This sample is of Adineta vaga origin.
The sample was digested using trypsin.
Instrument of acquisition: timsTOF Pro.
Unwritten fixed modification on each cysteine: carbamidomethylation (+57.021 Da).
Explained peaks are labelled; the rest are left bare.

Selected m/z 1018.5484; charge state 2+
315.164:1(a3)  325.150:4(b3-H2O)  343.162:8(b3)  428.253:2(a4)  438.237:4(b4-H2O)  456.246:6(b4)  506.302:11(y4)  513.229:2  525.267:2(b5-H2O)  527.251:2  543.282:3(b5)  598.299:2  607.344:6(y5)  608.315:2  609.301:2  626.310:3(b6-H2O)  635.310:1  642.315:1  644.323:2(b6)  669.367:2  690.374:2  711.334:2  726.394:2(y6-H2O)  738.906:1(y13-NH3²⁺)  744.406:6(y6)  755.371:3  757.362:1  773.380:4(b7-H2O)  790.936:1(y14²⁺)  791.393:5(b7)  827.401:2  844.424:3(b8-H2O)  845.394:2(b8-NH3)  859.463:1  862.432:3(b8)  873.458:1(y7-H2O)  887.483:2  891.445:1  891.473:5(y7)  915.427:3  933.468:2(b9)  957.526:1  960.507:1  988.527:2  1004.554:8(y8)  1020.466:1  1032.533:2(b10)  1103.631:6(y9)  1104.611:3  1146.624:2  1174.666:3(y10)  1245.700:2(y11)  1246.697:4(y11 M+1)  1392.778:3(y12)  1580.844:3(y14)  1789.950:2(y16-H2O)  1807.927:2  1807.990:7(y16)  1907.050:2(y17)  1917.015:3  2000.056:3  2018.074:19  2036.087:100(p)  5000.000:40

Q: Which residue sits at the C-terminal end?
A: Lysine, i.e. K.

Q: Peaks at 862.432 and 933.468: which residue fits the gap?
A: Spacing 71.036 -> alanine (A), residue mass 71.037.

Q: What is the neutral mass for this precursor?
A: In daltons, 2035.082, from (m/z − 1.00728) × 2.

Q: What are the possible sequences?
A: EVNLSTFAAVLFHTPYVK (prob. 99%)

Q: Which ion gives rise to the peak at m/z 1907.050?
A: The peak at m/z 1907.050 is assigned to y17, which represents the last 17 residues (VNLSTFAAVLFHTPYVK), charge 1+.